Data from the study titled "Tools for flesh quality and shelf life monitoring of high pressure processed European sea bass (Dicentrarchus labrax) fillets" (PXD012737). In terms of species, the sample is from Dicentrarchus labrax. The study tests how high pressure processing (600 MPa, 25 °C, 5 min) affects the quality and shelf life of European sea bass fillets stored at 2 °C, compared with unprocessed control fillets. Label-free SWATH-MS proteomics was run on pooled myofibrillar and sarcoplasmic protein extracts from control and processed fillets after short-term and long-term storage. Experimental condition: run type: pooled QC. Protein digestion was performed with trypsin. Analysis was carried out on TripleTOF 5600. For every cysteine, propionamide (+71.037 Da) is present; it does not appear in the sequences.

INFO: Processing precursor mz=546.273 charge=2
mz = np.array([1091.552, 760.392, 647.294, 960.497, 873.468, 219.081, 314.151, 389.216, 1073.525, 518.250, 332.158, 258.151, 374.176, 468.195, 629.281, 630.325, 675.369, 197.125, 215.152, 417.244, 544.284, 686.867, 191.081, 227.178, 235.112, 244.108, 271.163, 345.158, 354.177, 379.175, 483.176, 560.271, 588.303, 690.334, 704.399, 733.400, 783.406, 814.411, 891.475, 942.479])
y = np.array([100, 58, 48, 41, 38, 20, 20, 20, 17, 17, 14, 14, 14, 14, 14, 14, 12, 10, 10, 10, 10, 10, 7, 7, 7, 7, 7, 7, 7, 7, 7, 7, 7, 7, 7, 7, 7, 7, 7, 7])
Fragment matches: 389.216 (y4), 518.250 (y5), 647.294 (y6), 760.392 (y7), 873.468 (y8), 960.497 (y9), 219.081 (b2), 332.158 (b3), 629.281 (y6-H2O), 942.479 (y9-H2O), 314.151 (b3-H2O)
Plausible peptides:
#1 MSLIEEGGQK (confident)
PTMs: none | Formula: C45H78N12O17S | Intensity explained: 46% | Bond coverage: 6 of 9 | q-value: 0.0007 | Observed mass: 1090.531 Da | Residues whose order the peaks leave open: G7-K10